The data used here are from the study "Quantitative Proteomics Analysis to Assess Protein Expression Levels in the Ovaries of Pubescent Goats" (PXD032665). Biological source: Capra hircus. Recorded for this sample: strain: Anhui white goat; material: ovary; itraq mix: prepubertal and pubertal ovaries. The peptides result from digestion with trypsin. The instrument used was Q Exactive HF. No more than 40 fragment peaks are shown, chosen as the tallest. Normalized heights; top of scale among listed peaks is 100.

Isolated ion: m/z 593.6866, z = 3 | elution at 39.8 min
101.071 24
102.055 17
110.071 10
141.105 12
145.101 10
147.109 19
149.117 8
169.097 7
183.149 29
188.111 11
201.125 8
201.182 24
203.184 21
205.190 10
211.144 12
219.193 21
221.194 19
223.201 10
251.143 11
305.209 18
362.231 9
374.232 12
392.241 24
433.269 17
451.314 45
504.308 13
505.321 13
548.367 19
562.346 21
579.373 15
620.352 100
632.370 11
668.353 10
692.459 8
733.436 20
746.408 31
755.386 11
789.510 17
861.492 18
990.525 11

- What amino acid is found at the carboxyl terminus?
  That is lysine (K).

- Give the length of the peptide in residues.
  Residue count: 10.

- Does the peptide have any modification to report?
  Yes (an iTRAQ 8-plex tag on the N-terminus and an iTRAQ 8-plex tag on K10).

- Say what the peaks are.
  y1 (451.314); y2 (579.373); y3 (692.459); y4 (789.510); b1 (392.241); b2 (505.321); b3 (620.352); b4 (733.436); b5 (861.492); b6 (990.525); y2-17 (562.346); internal-PL-28 (183.149); internal-PL (211.144); immonium Q (101.071); immonium E (102.055); cleaved tag (305.209)

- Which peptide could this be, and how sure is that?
  [iTRAQ8plex]-SIDLQEPLQK[iTRAQ8plex]
Match confidence: high
Close rivals: n/a

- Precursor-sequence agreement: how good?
  Calculated m/z 593.6873 implies an error of -1.1 ppm.

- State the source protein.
  Bifunctional UDP-N-acetylglucosamine 2-epimerase/N-acetylmannosamine kinase (GNE, A0A452G8I9), residues 376 to 385.